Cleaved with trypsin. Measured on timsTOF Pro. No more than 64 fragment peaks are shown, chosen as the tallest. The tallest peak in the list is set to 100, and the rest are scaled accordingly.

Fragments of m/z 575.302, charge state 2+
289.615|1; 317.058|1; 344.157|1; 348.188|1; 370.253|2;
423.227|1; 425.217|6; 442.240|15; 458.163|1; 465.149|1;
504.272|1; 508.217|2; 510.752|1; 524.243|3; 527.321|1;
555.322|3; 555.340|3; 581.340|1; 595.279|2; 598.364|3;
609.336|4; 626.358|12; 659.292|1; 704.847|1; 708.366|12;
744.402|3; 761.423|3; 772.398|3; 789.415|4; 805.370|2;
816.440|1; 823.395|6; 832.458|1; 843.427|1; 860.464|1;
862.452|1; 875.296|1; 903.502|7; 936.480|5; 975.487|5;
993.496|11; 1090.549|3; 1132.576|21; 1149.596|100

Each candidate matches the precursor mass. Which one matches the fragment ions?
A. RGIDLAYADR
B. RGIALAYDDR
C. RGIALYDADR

Option: A; peptide: RGIDLAYADR. Number of matched b and y ions: 12 for A, 5 for B and 6 for C.

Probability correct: 0.99
Peak labels:
| m/z | ion |
|---|---|
| 344.157 | y3-NH3 |
| 348.188 | internal-LAY |
| 425.217 | b4-NH3 |
| 442.240 | b4 |
| 524.243 | y4 |
| 555.322 | b5 |
| 595.279 | y5 |
| 598.364 | a6 |
| 609.336 | b6-NH3 |
| 626.358 | b6 |
| 708.366 | y6 |
| 761.423 | a7 |
| 772.398 | b7-NH3 |
| 789.415 | b7 |
| 805.370 | y7-H2O |
| 823.395 | y7 |
| 843.427 | b8-NH3 |
| 860.464 | b8 |
| 936.480 | y8 |
| 975.487 | b9 |
| 993.496 | y9 |
| 1149.596 | precursor |